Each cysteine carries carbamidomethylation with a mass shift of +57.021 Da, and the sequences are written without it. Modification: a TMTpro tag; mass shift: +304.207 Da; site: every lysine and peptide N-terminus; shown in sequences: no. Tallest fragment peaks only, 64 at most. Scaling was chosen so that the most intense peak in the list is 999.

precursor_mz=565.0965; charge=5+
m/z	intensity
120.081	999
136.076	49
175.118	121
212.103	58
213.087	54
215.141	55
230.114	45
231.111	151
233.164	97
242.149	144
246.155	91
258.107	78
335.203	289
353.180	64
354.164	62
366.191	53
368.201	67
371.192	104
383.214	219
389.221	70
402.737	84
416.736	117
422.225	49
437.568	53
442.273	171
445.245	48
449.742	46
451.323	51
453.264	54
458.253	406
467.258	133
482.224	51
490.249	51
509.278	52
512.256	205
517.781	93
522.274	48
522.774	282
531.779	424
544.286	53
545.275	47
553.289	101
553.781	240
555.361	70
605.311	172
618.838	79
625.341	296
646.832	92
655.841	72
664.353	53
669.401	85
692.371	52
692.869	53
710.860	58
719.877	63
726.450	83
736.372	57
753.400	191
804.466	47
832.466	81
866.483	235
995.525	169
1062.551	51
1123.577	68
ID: HLNYTEFTQFLQELQLEHAR (very high)
PTMs: only the fixed ones; Molecular formula: C122[13C]7H194N32[15N]2O37; Monoisotopic mass: 2820.4520 Da; Error: -2.1 ppm; Cleavages seen: 19 of 19; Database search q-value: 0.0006; Species: Homo sapiens; Measured neutral mass: 2820.446 Da
Peak annotations:
- 175.118: y1
- 246.155: y2
- 383.214: y3
- 512.256: y4
- 625.341: y5
- 753.400: y6
- 866.483: y7
- 995.525: y8
- 1123.577: y9
- 618.838: y10(2+)
- 692.371: y11(2+)
- 442.273: b1
- 555.361: b2
- 669.401: b3
- 335.203: b3(2+)
- 832.466: b4
- 416.736: b4(2+)
- 467.258: b5(2+)
- 1062.551: b6
- 531.779: b6(2+)
- 605.311: b7(2+)
- 655.841: b8(2+)
- 366.191: y3-NH3
- 736.372: y6-NH3
- 368.201: y6-H2O(2+)
- 553.289: y9-H2O(2+)
- 553.781: y9-NH3(2+)
- 458.253: b5-H2O(2+)
- 522.774: b6-H2O(2+)
- 646.832: b8-H2O(2+)
- 710.860: b9-H2O(2+)
- 804.466: a4
- 212.103: internal-TQ-H2O
- 230.114: internal-TQ
- 242.149: internal-LQ
- 258.107: internal-QE
- 353.180: internal-LQE-H2O
- 371.192: internal-LQE
- 389.221: internal-QFL
- 120.081: imm. F
- 136.076: imm. Y
- 692.869: y11(2+) iso1

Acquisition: Source species: Homo sapiens. Sample details: run type: fraction series; material: spinal cord tissue; extract: high-pH reversed-phase peptide fraction; fraction: 06. Enzyme used for proteolysis: trypsin. The measurements used Orbitrap Astral as the mass spectrometer and HCD for fragmentation.